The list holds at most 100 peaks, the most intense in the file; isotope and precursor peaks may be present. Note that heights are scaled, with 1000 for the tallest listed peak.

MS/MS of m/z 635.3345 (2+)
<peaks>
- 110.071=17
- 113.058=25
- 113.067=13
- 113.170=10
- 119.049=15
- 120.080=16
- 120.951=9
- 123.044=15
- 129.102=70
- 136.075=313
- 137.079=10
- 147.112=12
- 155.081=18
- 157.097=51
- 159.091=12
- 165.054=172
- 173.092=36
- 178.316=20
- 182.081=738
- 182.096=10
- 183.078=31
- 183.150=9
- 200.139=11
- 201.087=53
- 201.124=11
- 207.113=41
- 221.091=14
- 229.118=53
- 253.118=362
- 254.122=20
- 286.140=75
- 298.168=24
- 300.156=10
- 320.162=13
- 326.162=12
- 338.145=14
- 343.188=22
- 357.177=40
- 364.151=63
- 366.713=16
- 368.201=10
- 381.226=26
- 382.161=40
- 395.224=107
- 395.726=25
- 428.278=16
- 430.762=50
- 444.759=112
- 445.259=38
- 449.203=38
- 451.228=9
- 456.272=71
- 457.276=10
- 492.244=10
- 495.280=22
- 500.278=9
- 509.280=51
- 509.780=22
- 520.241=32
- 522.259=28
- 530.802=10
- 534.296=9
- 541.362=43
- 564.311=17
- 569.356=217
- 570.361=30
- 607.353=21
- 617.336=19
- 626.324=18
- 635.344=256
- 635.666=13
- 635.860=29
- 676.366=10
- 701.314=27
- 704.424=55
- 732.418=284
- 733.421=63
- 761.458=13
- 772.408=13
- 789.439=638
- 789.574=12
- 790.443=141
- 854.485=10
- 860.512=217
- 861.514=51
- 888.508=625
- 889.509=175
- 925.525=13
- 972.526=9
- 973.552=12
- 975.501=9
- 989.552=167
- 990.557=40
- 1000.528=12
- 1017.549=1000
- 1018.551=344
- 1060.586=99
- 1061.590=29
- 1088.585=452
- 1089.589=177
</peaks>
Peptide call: RWLLYGVEAY, 0.99
Backbone bonds with an ion: 8 of 9 | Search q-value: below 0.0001 | Observed mass: 1268.654 Da | Termini: one end was not made by the enzyme
Peak annotations: 129.10 (int(GV-CO)), 136.08 (Y immonium), 137.08 (Y immonium isotope), 157.10 (int(GV)), 159.09 (W immonium), 173.09 (int(EA-CO)), 182.08 (y1), 183.08 (int(EA-H2O)), 201.09 (int(EA)), 201.12 (int(VE-CO)), 221.09 (int(YG)), 229.12 (int(VE)), 253.12 (y2), 254.12 (y2 isotope), 286.14 (int(GVE)), 300.16 (int(VEA)), 320.16 (int(YGV)), 326.16 (b2-NH3), 343.19 (b2), 357.18 (int(GVEA)), 364.15 (y3-H2O), 366.71 (b5++), 382.16 (y3), 395.22 (b6++), 395.73 (b6++ isotope), 428.28 (a3), 444.76 (b7++), 445.26 (b7++ isotope), 449.20 (int(YGVE)), 456.27 (b3), 457.28 (b3 isotope), 500.28 (b8-H2O++), 509.28 (b8++), 509.78 (b8++ isotope), 520.24 (y5-H2O), 541.36 (a4), 569.36 (b4), 570.36 (b4 isotope), 626.32 (p-H2O++), 701.31 (y6), 704.42 (a5), 732.42 (b5), 733.42 (b5 isotope), 772.41 (b6-NH3), 789.44 (b6), 790.44 (b6 isotope), 860.51 (a7), 861.51 (a7 isotope), 888.51 (b7), 889.51 (b7 isotope), 989.55 (a8), 990.56 (a8 isotope), 1000.53 (b8-NH3), 1017.55 (b8), 1018.55 (b8 isotope), 1088.59 (b9), 1089.59 (b9 isotope)

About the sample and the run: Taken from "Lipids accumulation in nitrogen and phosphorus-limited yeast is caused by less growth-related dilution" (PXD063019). Species in the dataset: Yarrowia lipolytica and Rhodotorula toruloides. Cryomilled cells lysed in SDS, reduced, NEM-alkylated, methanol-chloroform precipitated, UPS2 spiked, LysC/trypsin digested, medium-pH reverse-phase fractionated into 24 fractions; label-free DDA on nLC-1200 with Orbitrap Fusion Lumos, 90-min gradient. Recorded for this sample: strain: IFO0880; material: cells; method: label-free data-dependent acquisition, Orbitrap Fusion Lumos. Proteins were cut into peptides with trypsin. Fragmentation = HCD.